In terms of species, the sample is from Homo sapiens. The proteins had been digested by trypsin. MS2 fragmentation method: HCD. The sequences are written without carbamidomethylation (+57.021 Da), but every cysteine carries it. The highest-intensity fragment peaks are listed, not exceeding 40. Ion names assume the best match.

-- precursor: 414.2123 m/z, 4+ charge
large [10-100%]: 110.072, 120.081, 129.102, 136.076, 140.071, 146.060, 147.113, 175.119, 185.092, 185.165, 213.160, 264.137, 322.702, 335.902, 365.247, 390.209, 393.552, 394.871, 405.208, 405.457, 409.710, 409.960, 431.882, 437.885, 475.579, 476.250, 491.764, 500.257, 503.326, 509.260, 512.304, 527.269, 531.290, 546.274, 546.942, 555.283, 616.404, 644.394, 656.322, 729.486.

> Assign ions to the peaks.
y1 +R	175.12
y3 +TN	390.21
y4 +H	527.27
y4(2+)	264.14
y9(3+)	394.87
y10(3+) +E	437.89
y11(3+) +I	475.58
y12(3+) +T	509.26
b9-H2O(2+)	555.28
precursor-H2O(4+)	409.71
precursor-NH3(4+)	409.96
Imm-H	110.07

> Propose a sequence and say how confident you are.
QTIERLEQEHTNR (confident)